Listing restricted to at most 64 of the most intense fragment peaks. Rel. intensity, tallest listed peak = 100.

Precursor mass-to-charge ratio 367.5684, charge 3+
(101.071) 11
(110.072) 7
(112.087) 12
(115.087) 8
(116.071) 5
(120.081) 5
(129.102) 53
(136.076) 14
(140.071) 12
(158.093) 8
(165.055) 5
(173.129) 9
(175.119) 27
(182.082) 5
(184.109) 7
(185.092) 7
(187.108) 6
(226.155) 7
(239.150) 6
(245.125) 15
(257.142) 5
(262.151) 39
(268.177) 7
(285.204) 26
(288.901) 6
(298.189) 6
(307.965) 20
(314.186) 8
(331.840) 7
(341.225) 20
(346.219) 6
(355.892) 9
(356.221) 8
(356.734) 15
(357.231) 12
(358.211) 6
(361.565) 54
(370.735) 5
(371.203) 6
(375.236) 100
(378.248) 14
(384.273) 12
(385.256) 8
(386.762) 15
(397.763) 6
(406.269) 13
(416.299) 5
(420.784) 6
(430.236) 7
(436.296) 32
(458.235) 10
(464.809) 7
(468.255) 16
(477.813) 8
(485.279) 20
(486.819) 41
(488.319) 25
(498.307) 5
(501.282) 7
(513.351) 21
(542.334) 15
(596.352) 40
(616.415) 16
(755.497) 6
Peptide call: QTVRKILSR
Probability correct: 99%
Modified residues: none; Molecular formula: C47H89N17O13; Monoisotopic mass: 1099.6826 Da; Mass error: +0.7 ppm; Share of listed intensity explained: 57%; Cleavages seen: 8 of 8; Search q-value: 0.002; Source protein: MOB kinase activator 3A (MOB3A, Q96BX8); Organism: Homo sapiens; Measured neutral mass: 1099.683 Da; Order not fixed by the main ion series: none
Marked peaks:
ion	m/z
a1	101.071
imm R-NH3	112.087
y1-NH3	158.093
y1	175.119
y2-NH3	245.125
y2	262.151
internal RK	285.204
b5-H2O(2+)	298.189
y3-NH3	358.211
parent-H2O(3+)	361.565
y3	375.236
y6-NH3(2+)	378.248
internal VRK	384.273
y6(2+)	386.762
y7(2+)	436.296
b4-NH3	468.255
y8-H2O(2+)	477.813
b4	485.279
y8(2+)	486.819
y4	488.319
b5-NH3	596.352
y5	616.415

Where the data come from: Taxon: Homo sapiens. Sample details: material: peripheral blood mononuclear cells; clinical group: acute myeloid leukemia; extract: HLA-bound peptides (immunoprecipitation). Protease: none. Peptides were fragmented with HCD.